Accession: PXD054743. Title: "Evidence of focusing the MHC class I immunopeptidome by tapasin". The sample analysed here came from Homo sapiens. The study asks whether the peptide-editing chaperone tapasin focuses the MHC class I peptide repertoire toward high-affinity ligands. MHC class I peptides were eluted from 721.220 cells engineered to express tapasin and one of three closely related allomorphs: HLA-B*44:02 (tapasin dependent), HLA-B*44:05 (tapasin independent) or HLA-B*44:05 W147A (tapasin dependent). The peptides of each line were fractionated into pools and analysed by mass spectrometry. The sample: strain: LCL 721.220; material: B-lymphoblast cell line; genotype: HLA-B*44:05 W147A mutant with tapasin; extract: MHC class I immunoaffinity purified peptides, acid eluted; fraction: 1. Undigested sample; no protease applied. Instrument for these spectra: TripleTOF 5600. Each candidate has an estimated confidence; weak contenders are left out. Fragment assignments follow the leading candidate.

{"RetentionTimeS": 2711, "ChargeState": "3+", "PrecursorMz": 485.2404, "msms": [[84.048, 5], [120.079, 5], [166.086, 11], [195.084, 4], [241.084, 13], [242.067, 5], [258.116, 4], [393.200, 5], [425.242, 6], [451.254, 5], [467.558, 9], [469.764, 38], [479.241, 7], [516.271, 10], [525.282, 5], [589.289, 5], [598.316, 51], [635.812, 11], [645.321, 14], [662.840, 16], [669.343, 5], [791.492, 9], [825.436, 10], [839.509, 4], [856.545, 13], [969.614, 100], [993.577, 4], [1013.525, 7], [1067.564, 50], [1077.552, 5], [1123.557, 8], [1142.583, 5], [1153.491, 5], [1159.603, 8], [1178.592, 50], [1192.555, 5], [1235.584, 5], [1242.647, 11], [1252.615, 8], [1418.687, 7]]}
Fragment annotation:
| m/z | ion |
|---|---|
| 166.086 | y1 |
| 669.343 | y5 |
| 825.436 | y6 |
| 469.764 | y7^2 |
| 1067.564 | y8 |
| 598.316 | y9^2 |
| 662.840 | y10^2 |
| 393.200 | b6^2 |
| 525.282 | y8-18^2 |
| 1178.592 | y9-17 |
| 241.084 | b2-18 |
| 1123.557 | b9-18 |
| 635.812 | b10-18^2 |
| 479.241 | parent-18^3 |
| 120.079 | imm(F) |
Possible sequences:
* EEQELRERAFF (confidence 0.99)
Formula: C64H96N18O21 | Theoretical neutral mass: 1452.6997 Da | Error: -0.3 ppm | Matched intensity: 52% | Cleavages seen: 7 of 10 | Taxon: Homo sapiens